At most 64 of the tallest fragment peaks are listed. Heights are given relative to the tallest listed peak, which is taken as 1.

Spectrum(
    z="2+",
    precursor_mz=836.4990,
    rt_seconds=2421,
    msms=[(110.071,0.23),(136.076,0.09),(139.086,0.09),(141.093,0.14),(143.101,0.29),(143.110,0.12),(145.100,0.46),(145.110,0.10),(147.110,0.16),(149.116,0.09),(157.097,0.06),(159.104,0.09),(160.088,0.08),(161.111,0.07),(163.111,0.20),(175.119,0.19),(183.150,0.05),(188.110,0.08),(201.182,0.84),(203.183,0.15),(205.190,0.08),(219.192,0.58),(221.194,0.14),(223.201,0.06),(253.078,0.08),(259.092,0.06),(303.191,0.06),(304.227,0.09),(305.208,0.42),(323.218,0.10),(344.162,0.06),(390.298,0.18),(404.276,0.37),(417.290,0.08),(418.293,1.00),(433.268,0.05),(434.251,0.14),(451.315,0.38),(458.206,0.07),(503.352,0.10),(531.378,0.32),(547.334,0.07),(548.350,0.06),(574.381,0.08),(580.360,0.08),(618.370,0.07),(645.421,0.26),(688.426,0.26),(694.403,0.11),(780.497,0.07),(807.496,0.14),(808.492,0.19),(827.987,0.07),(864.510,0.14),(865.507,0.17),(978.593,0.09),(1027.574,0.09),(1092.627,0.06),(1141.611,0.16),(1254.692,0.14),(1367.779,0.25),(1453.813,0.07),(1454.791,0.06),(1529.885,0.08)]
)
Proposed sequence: [iTRAQ8plex]-LINYGLNEK[iTRAQ8plex]
Conf.: 99%
Lower-ranked matches: none close
Modified residues: an iTRAQ 8-plex tag on the N-terminus and an iTRAQ 8-plex tag on K9
Molecular formula: C62[13C]14H126N18[15N]2O21
Precursor mass error: +1.1 ppm
Bonds covered: 8 of 8
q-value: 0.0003
Protein: RRM domain-containing protein (C7M84_008603, A0A3R7SSF9)
Species: Penaeus vannamei
Matched peaks: imm Y at 136.08; a_1 at 390.30; b_1 at 418.29; y_1 at 451.32; b_2 at 531.38; y_2 at 580.36; b_3 at 645.42; y_3 at 694.40; y_4 at 807.50; b_4 at 808.49; precursor-NH3^2+ at 827.99; y_5 at 864.51; b_5 at 865.51; b_6 at 978.59; y_6 at 1027.57; b_7 at 1092.63; y_7 at 1141.61; y_8 at 1254.69

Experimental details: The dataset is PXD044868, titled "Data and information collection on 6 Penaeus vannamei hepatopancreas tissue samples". The sample is from Penaeus vannamei. Sample conditions: material: hepatopancreas; treatment: white spot syndrome virus infection; time: 12 h post infection. The proteins were cleaved with trypsin. Acquired on Q Exactive HF.